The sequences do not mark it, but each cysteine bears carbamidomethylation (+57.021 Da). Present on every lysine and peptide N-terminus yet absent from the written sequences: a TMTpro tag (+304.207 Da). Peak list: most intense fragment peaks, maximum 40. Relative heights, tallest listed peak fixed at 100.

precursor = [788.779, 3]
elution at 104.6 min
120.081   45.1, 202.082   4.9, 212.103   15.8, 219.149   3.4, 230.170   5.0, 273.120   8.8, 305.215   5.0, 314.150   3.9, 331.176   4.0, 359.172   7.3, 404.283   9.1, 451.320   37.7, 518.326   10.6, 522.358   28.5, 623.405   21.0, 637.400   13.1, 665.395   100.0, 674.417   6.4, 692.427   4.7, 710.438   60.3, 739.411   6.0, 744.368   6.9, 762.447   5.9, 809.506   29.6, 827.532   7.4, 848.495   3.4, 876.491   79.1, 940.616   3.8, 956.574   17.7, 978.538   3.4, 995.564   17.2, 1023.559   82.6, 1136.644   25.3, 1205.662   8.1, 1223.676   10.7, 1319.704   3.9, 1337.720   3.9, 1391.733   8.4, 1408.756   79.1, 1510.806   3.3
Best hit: VGGFPNFLSNAFVSTAK
Match probability: 0.99
Mods: only the fixed ones; Formula: C98[13C]14H172N22[15N]4O29; Explained intensity: 93%; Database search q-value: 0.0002; Residues the ladder does not order: none
Peaks accounted for:
* 451.320 = y1
* 522.358 = y2
* 623.405 = y3
* 710.438 = y4
* 809.506 = y5
* 956.574 = y6
* 404.283 = b1
* 518.326 = b3
* 665.395 = b4
* 762.447 = b5
* 876.491 = b6
* 1023.559 = b7
* 1136.644 = b8
* 1223.676 = b9
* 1337.720 = b10
* 1408.756 = b11
* 692.427 = y4-H2O
* 1205.662 = b9-H2O
* 1319.704 = b10-H2O
* 1391.733 = b11-NH3
* 637.400 = a4
* 848.495 = a6
* 995.564 = a7
* 202.082 = int SN
* 212.103 = int PN
* 273.120 = int SNA
* 359.172 = int FPN
* 120.081 = immonium F
* 305.215 = tag ion

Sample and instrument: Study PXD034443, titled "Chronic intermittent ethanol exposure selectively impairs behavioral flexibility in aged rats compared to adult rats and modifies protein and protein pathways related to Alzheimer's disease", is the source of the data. The biological material was derived from Rattus norvegicus. Conditions of this sample: material: hippocampus; time: young adult (8 weeks old at start); tmt mix: ethanol gavage and water gavage rats; fraction: 2. The proteins were cleaved with trypsin. Measurements were performed with Q Exactive HF as the instrument.